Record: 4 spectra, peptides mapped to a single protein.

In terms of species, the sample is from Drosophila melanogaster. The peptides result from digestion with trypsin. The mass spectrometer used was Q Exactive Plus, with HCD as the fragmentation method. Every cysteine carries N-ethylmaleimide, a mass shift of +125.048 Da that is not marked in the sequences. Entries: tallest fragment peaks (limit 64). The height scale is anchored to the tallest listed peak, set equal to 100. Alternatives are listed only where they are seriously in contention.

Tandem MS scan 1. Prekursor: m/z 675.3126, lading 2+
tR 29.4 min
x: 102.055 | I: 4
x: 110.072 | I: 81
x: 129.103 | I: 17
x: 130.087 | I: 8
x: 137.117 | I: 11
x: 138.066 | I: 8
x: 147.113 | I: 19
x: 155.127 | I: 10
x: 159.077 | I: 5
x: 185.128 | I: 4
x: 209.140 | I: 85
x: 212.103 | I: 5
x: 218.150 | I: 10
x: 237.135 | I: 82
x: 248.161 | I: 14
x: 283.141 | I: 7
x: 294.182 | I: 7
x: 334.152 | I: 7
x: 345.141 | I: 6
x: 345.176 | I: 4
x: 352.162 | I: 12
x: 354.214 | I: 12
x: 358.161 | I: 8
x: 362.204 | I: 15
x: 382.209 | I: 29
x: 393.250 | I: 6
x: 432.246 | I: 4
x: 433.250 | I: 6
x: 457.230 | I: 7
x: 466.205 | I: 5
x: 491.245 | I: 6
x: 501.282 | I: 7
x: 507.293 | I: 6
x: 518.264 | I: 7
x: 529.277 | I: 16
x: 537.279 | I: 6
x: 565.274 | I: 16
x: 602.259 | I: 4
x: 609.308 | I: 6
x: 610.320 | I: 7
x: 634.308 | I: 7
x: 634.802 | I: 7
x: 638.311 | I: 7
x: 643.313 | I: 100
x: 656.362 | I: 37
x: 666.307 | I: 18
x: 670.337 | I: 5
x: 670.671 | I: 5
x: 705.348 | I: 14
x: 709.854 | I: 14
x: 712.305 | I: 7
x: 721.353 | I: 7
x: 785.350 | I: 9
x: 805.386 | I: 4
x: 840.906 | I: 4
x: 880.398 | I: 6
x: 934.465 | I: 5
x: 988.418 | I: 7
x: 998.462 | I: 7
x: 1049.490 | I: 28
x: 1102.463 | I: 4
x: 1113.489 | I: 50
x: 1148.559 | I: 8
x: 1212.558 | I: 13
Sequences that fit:
1. HVDNVM(ox)FENTK, very high, 99%
Ion assignments: [(102.055, "immonium E"), (110.072, "immonium H"), (129.103, "y1-H2O"), (130.087, "y1-NH3"), (147.113, "y1"), (209.140, "a2"), (237.135, "b2"), (248.161, "y2"), (283.141, "b5(2+)"), (334.152, "b3-H2O"), (345.141, "internal-ENT"), (345.176, "y3-NH3"), (352.162, "b3"), (362.204, "y3"), (466.205, "b4"), (491.245, "y4"), (537.279, "a5"), (565.274, "b5"), (602.259, "b10(2+)"), (638.311, "y5"), (643.313, "parent-CH4SO(2+)"), (666.307, "parent-H2O(2+)"), (712.305, "b6"), (721.353, "y6-CH4SO"), (785.350, "y6"), (934.465, "y8-CH4SO"), (988.418, "b8"), (998.462, "y8"), (1049.490, "y9-CH4SO"), (1102.463, "b9"), (1113.489, "y9"), (1148.559, "y10-CH4SO"), (1212.558, "y10")]

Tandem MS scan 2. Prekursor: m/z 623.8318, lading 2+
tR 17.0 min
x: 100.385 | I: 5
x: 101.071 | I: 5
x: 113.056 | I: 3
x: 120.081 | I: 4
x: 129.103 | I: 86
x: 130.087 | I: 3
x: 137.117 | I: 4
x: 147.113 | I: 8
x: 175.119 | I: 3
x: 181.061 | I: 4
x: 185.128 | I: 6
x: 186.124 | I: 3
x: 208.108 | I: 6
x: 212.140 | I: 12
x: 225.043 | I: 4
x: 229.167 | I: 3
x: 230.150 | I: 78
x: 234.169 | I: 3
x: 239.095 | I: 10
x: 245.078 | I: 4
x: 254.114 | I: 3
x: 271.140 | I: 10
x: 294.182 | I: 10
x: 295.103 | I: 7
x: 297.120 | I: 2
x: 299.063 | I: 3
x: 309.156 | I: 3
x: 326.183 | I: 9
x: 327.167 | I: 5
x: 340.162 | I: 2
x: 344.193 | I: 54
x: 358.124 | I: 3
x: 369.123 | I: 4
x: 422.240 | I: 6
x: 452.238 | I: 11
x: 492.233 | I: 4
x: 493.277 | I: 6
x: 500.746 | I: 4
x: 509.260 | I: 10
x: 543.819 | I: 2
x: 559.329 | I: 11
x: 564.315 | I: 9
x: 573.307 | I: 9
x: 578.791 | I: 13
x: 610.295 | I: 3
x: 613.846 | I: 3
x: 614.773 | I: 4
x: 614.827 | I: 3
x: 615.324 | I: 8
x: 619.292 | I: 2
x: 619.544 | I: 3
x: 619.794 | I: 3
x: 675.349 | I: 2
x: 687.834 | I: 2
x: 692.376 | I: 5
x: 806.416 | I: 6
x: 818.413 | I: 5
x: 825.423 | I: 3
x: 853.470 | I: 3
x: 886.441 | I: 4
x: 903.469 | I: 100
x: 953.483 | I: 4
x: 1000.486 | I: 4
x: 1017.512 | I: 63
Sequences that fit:
1. TKNPNQAAQFK, very high, 99%
Ion assignments: [(101.071, "immonium Q"), (120.081, "immonium F"), (129.103, "y1-H2O"), (130.087, "y1-NH3"), (147.113, "y1"), (212.140, "b2-H2O"), (230.150, "b2"), (271.140, "internal-QAA"), (294.182, "y2"), (326.183, "b3-H2O"), (327.167, "b3-NH3"), (340.162, "internal-PNQ"), (344.193, "b3"), (422.240, "y3"), (452.238, "y8(2+)"), (493.277, "y4"), (500.746, "y9-NH3(2+)"), (509.260, "y9(2+)"), (564.315, "y5"), (573.307, "y10(2+)"), (610.295, "internal-PNQAAQ"), (614.827, "parent-H2O(2+)"), (615.324, "parent-NH3(2+)"), (675.349, "y6-NH3"), (692.376, "y6"), (806.416, "y7"), (825.423, "b8"), (886.441, "y8-NH3"), (903.469, "y8"), (953.483, "b9"), (1000.486, "y9-NH3"), (1017.512, "y9")]

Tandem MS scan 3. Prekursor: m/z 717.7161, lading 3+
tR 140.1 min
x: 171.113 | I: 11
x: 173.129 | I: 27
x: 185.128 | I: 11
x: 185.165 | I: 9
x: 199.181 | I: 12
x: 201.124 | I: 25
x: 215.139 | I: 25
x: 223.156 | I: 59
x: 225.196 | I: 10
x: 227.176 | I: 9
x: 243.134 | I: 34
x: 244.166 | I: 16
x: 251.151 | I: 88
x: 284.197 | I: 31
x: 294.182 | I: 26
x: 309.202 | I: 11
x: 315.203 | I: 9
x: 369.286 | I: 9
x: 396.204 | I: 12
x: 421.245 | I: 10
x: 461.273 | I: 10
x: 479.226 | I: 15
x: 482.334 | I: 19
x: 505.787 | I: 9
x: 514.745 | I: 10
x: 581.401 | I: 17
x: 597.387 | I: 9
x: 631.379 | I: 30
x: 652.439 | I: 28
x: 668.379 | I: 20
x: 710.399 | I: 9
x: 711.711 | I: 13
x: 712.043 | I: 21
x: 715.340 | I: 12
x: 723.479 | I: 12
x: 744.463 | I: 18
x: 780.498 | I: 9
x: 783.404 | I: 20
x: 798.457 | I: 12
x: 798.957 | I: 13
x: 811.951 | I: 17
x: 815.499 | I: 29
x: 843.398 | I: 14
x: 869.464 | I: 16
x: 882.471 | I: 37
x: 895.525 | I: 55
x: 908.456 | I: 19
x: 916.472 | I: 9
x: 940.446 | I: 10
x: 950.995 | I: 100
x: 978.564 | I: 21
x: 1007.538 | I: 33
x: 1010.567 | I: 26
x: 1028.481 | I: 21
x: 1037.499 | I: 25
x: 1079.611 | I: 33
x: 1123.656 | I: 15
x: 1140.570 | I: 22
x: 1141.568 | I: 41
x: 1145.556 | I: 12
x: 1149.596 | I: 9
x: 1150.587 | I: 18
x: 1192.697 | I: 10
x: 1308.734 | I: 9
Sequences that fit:
1. HLYDSVQNALKVDGFGLFK, very high, 99%
Ion assignments: [(171.113, "internal-GL"), (185.128, "internal-AL"), (223.156, "a2"), (251.151, "b2"), (294.182, "y2"), (396.204, "b3-H2O"), (479.226, "b8(2+)"), (505.787, "y9(2+)"), (514.745, "b9(2+)"), (668.379, "y6"), (711.711, "parent-H2O(3+)"), (712.043, "parent-NH3(3+)"), (715.340, "b6"), (783.404, "y7"), (811.951, "y15(2+)"), (843.398, "b7"), (869.464, "y16(2+)"), (882.471, "y8"), (950.995, "y17(2+)"), (1007.538, "y18(2+)"), (1010.567, "y9"), (1028.481, "b9"), (1123.656, "y10"), (1141.568, "b10"), (1308.734, "y12")]
Further peaks fit a co-eluting peptide: ELITYALGIGASVK (2+), giving b2 243.134, y5 461.273, y7 631.379, y8 744.463, y9 815.499, y10 978.564, y11 1079.611, y12 1192.697

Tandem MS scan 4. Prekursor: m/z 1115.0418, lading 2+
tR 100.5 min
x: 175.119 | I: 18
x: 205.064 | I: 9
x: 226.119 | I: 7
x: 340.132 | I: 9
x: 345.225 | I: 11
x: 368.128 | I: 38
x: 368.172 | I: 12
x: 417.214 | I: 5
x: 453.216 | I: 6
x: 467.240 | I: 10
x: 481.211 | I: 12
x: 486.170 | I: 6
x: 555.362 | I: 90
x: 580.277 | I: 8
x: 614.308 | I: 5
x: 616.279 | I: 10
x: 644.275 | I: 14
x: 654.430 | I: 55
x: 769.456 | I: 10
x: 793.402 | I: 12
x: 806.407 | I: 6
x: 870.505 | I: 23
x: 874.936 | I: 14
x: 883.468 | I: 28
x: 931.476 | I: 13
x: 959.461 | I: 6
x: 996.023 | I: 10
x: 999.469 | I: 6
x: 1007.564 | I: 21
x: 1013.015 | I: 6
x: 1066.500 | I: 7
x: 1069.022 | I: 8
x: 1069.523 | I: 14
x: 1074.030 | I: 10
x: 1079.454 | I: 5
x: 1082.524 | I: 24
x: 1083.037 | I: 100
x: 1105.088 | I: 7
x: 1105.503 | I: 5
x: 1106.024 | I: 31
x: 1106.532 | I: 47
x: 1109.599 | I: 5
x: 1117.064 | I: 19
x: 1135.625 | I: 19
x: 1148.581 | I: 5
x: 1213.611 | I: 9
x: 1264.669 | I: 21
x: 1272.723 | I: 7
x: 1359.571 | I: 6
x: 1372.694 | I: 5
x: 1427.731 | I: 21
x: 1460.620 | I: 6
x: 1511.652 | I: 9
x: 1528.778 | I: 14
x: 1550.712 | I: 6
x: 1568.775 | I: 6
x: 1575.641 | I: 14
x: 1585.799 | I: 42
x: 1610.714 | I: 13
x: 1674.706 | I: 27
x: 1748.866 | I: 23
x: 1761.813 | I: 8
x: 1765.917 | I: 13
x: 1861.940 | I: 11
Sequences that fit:
1. M(ox)GYLYGTYEQHTDVPLGIR, very high, 99%
Ion assignments: [(175.119, "y1"), (205.064, "b2"), (340.132, "a3"), (345.225, "y3"), (368.128, "b3"), (417.214, "b4-CH4SO"), (453.216, "a4"), (481.211, "b4"), (555.362, "y5"), (580.277, "b5-CH4SO"), (616.279, "a5"), (644.275, "b5"), (654.430, "y6"), (769.456, "y7"), (793.402, "y14(2+)"), (870.505, "y8"), (874.936, "y15(2+)"), (931.476, "y16(2+)"), (1007.564, "y9"), (1013.015, "y17(2+)"), (1083.037, "parent-CH4SO(2+)"), (1106.024, "parent-H2O(2+)"), (1106.532, "parent-NH3(2+)"), (1135.625, "y10"), (1264.669, "y11"), (1359.571, "b11"), (1427.731, "y12"), (1460.620, "b12"), (1511.652, "b13-CH4SO"), (1528.778, "y13"), (1568.775, "y14-NH3"), (1575.641, "b13"), (1585.799, "y14"), (1610.714, "b14-CH4SO"), (1674.706, "b14"), (1748.866, "y15"), (1861.940, "y16")]

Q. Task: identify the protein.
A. Nuclear protein localization protein 4 homolog (Npl4, Q9VBP9).

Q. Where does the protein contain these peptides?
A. HLYDSVQNALKVDGFGLFK (57-75), HVDNVMFENTK (256-266), MGYLYGTYEQHTDVPLGIR (283-301), TKNPNQAAQFK (570-580).

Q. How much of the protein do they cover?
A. Sequence coverage: 60/652 residues, 9%.